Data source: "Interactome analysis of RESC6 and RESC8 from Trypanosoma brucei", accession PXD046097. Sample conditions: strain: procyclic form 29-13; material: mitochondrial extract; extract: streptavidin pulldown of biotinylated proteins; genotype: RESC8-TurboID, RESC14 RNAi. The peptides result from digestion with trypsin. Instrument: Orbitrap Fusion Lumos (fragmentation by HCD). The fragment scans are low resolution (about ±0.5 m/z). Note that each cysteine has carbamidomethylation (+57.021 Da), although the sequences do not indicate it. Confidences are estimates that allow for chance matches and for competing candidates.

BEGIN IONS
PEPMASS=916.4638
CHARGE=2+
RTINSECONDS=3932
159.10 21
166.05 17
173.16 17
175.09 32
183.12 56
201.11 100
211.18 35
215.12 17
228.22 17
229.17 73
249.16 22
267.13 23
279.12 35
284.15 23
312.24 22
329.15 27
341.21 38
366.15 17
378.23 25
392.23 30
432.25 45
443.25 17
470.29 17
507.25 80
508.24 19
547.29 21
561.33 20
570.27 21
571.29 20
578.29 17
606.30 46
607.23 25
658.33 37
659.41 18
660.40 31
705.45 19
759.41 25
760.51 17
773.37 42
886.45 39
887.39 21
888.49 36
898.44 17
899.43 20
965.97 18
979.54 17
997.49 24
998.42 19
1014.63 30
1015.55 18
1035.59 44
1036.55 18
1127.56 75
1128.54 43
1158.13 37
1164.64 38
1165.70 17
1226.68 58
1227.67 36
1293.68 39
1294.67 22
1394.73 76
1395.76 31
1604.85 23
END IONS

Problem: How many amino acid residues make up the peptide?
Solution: Length: 16 residues.

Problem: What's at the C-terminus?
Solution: K (lysine).

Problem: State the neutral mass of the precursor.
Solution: A neutral mass of 1830.913 Da follows from (m/z − 1.00728) × 2.

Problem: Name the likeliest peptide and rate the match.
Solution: {"DLYDVVLQLDSTEGHK": "99%"}

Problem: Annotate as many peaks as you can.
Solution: 201.11 a2 | 211.18 b2-H2O | 229.17 b2 | 267.13 y2-NH3 | 284.15 y2 | 341.21 y3 | 392.23 b3 | 470.29 y4 | 507.25 b4 | 508.24 b4 M+1 | 571.29 y5 | 578.29 a5 | 606.30 b5 | 658.33 y6 | 659.41 y6 M+1 | 705.45 b6 | 773.37 y7 | 886.45 y8 | 887.39 y8 M+1 | 997.49 y9-NH3 | 1014.63 y9 | 1015.55 y9 M+1 | 1127.56 y10 | 1128.54 y10 M+1 | 1226.68 y11 | 1227.67 y11 M+1

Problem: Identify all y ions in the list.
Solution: y2, y3, y4, y5, y6, y7, y8, y9, y10 and y11.

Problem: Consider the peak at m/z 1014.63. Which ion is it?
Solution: The signal at m/z 1014.63 corresponds to y9, namely the last 9 residues (QLDSTEGHK), charge 1+.

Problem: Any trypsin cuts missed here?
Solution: None were missed.

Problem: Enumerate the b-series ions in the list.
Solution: b2, b3, b4, b5 and b6.